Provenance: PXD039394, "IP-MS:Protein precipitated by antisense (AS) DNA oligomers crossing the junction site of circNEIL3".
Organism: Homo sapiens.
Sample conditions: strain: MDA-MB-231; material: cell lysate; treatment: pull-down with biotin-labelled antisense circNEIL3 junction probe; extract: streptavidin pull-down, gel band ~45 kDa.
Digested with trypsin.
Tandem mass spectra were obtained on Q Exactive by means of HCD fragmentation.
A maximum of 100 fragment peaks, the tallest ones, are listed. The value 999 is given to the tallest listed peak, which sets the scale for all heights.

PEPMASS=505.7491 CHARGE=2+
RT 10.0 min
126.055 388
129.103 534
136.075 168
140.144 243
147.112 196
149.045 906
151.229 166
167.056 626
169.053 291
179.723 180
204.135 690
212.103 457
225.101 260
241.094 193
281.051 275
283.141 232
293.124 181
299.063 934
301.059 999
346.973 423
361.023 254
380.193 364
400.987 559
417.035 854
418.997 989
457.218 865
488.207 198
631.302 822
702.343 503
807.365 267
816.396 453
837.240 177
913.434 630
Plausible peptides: {"PPNAPSQDGK": "99%"}
Molecular formula: C42H67N13O16
Precursor mass error: +0.8 ppm
Matched intensity: 36%
Protein's organism: Homo sapiens
Order not fixed by the main ion series: P5-D8
Labelled peaks: [(147.112, "y1 +K"), (204.135, "y2 +G"), (631.302, "y6"), (702.343, "y7 +A"), (816.396, "y8 +N"), (913.434, "y9 +P"), (457.218, "y9(2+)"), (380.193, "b4"), (807.365, "b8"), (129.103, "y1-H2O"), (283.141, "internal-PNA")]